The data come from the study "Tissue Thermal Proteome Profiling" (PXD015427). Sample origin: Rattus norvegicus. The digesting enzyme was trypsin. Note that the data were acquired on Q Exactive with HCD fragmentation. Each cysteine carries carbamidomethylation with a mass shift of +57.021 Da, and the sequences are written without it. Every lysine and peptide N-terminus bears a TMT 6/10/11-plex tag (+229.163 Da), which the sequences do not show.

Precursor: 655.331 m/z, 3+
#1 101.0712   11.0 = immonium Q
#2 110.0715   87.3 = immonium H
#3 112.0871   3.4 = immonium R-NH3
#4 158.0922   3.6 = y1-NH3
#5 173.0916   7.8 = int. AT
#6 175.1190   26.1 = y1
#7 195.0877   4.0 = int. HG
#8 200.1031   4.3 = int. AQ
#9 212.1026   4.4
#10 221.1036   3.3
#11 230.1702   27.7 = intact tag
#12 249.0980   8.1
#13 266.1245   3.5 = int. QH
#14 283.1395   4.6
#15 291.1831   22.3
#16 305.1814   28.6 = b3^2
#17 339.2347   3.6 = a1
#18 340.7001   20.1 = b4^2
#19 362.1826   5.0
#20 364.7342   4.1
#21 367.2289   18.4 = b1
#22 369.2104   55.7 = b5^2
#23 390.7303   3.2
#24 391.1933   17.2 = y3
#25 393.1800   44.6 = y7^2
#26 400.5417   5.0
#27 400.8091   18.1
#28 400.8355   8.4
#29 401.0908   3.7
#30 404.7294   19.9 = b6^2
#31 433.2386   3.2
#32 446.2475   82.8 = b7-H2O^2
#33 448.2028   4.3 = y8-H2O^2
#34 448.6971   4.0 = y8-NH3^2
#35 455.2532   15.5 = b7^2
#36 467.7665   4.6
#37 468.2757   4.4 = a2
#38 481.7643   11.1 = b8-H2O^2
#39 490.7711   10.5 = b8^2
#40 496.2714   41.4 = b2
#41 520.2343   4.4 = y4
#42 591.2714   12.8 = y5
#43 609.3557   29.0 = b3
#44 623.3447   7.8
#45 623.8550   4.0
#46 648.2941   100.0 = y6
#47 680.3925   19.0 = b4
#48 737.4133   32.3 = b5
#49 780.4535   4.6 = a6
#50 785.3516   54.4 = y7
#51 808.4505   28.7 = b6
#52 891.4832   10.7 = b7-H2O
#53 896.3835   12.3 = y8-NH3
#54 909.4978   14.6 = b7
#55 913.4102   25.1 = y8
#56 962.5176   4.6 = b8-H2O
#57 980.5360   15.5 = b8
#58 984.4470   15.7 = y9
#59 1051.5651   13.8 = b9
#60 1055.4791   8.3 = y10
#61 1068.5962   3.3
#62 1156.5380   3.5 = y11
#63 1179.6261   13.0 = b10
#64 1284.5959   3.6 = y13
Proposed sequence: HELAGATAAQHGAESER
Assignment confidence: 99%
Mods: only the fixed ones | Explained intensity: 90% | Bonds covered: 15 of 16 | Protein match: Nuclear mitotic apparatus protein 1 (Numa1, F1LW91) | Protein positions: 781-797 | Measured neutral mass: 1962.971 Da | Order taken from the database: S15-E16